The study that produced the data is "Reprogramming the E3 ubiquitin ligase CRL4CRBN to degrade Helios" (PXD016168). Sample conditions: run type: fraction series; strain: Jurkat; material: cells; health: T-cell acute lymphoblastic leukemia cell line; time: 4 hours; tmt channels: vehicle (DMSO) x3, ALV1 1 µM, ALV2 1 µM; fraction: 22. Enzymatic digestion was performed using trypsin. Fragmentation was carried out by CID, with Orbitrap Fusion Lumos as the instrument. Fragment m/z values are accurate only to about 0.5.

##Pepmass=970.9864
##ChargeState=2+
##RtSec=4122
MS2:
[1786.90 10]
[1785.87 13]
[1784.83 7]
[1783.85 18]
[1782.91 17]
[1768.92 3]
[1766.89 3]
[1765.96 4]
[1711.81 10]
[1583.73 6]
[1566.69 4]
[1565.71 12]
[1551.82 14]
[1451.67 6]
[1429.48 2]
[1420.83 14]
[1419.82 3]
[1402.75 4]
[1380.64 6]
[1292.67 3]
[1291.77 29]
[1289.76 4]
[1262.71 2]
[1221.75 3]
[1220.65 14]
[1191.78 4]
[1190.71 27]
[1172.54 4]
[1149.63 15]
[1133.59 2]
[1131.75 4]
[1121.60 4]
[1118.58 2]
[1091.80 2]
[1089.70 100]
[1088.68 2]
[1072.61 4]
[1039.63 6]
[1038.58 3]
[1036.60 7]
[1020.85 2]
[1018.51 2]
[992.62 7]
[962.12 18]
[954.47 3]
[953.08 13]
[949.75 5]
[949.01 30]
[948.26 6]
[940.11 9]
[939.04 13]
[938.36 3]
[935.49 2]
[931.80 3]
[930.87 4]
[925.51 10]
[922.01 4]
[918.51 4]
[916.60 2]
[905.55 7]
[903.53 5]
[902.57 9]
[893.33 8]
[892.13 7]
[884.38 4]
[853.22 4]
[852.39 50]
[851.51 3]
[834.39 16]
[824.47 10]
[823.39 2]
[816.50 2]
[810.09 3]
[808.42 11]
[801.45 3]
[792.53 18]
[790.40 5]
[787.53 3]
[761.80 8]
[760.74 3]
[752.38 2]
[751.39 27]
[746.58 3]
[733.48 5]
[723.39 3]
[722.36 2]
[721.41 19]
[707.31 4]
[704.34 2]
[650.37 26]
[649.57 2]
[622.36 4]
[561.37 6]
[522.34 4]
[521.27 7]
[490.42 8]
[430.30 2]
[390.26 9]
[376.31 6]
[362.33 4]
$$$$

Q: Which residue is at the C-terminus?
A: That is lysine (K).

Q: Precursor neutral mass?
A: Take the m/z, subtract 1.00728, multiply what remains by 2, and you get 1939.958 Da.

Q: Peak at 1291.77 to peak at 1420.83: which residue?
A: Spacing 129.06 -> glutamate (E), residue mass 129.04.

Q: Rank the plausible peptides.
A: (tmt)-C(cam)METTPSLAC(cam)ANK(tmt), almost certain

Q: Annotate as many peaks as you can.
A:
- 362.33: a1
- 376.31: y1
- 390.26: b1
- 490.42: y2
- 521.27: b2
- 561.37: y3
- 622.36: a3
- 650.37: b3
- 704.34: y4-NH3
- 721.41: y4
- 722.36: y4 13C
- 723.39: a4
- 733.48: b4-H2O
- 751.39: b4
- 752.38: b4 13C
- 792.53: y5
- 824.47: a5
- 834.39: b5-H2O
- 852.39: b5
- 853.22: b5 13C
- 905.55: y6
- 962.12: prec-H2O^2
- 992.62: y7
- 1018.51: b7-H2O
- 1036.60: b7
- 1072.61: y8-NH3
- 1089.70: y8
- 1121.60: a8
- 1149.63: b8
- 1190.71: y9
- 1191.78: y9 13C
- 1220.65: b9
- 1221.75: b9 13C
- 1291.77: y10
- 1292.67: y10 13C
- 1380.64: b10
- 1402.75: y11-H2O
- 1420.83: y11
- 1451.67: b11
- 1551.82: y12
- 1565.71: b12
- 1566.69: b12 13C